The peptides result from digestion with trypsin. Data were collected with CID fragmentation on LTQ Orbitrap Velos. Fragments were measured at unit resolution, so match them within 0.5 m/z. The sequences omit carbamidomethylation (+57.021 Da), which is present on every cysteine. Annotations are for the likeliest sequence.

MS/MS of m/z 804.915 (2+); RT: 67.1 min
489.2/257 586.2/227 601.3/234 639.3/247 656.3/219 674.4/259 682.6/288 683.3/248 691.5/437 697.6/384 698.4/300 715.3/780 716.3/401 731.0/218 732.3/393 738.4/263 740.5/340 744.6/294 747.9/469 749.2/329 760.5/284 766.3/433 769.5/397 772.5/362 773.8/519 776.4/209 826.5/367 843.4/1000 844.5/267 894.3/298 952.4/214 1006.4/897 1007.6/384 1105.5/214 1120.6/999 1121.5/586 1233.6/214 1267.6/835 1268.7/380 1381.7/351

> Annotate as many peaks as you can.
b4 489.2 | b5-17 586.2 | y5 601.3 | y11(2+) 691.5 | y6 715.3 | y6 isotope 716.3 | y12(2+) 747.9 | b6 766.3 | y7 843.4 | y7 isotope 844.5 | b7 894.3 | y8 1006.4 | y8 isotope 1007.6 | b9-17 1105.5 | y9 1120.6 | y9 isotope 1121.5 | b10-17 1233.6 | y10 1267.6 | y10 isotope 1268.7 | y11 1381.7

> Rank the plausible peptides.
NLNFNYQNNQVLK, probability 0.90